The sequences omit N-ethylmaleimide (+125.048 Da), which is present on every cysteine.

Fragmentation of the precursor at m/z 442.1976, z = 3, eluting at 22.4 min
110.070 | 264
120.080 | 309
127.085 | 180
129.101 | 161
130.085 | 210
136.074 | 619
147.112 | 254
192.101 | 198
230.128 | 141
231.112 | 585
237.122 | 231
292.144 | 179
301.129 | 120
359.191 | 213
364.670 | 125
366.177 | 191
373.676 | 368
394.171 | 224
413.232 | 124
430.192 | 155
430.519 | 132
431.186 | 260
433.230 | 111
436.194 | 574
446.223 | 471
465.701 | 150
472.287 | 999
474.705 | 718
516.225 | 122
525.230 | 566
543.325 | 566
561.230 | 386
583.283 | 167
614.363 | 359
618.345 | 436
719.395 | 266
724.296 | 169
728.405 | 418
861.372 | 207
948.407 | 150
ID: QFTSDYHSPDK (confidence 99%)
Mods: none; Chemical formula: C58H81N15O21; Mass error: -1.6 ppm; Intensity explained: 56%; Bonds covered: 8 of 10; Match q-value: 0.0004; Order not shown by the fragments: Q1-F2, P9-D10
Ions assigned:
  147.112 y(1)
  359.191 y(3)
  446.223 y(4)
  583.283 y(5)
  292.144 y(5)(2+)
  373.676 y(6)(2+)
  861.372 y(7)
  431.186 y(7)(2+)
  948.407 y(8)
  474.705 y(8)(2+)
  525.230 y(9)(2+)
  129.101 y(1)-18
  130.085 y(1)-17
  364.670 y(6)-18(2+)
  465.701 y(8)-18(2+)
  516.225 y(9)-18(2+)
  561.230 b(5)-18
  724.296 b(6)-18
  436.194 parent-18(3+)
  301.129 int. YH
  110.070 imm H
  120.080 imm F
  136.074 imm Y
Apparently also in the isolation window: GPNAAPLSR (2+, m/z 441.74): y(4) 472.287, y(5) 543.325, y(6) 614.363, y(7) 728.405

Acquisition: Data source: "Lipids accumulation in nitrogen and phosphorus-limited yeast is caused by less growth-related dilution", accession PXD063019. Species in the dataset: Yarrowia lipolytica and Rhodotorula toruloides. The sample: strain: IFO0880; material: cells; method: label-free data-dependent acquisition, Orbitrap Fusion Lumos. Enzyme used for proteolysis: trypsin. Fragmentation was done with HCD.